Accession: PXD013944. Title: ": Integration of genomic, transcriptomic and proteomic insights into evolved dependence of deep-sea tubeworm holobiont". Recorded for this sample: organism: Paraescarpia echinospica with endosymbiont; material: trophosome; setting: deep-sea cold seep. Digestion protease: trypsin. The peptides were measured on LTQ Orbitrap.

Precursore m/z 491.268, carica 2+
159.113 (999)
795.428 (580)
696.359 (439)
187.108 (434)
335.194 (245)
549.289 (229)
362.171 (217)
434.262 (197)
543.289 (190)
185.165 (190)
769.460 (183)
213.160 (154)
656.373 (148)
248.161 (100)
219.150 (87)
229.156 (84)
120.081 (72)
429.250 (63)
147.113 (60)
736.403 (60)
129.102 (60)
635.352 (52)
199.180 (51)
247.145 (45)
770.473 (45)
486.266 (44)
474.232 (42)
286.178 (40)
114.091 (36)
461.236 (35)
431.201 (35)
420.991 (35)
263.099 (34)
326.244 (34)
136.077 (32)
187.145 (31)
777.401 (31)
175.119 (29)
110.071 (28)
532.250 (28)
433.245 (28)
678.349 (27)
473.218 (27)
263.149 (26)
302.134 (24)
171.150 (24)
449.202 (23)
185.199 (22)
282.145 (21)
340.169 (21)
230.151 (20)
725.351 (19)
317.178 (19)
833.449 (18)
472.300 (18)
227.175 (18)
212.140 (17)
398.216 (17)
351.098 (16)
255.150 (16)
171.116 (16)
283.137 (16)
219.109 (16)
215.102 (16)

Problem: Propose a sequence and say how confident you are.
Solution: SVVFDVSTK, confident, 99%

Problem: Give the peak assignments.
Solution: 147.113 [y1], 248.161 [y2], 335.194 [y3], 434.262 [y4], 549.289 [y5], 696.359 [y6], 795.428 [y7], 398.216 [y7 2+], 187.108 [b2], 286.178 [b3], 433.245 [b4], 129.102 [y1-H2O], 230.151 [y2-H2O], 678.349 [y6-H2O], 340.169 [y6-NH3 2+], 159.113 [a2], 215.102 [internal DV], 219.150 [internal VF-CO], 247.145 [internal VF], 302.134 [internal DVS], 362.171 [internal VFD], 449.202 [internal FDVS], 120.081 [immonium F]

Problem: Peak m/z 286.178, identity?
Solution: The signal at m/z 286.178 is annotated b3: the first 3 residues (SVV), charge 1+.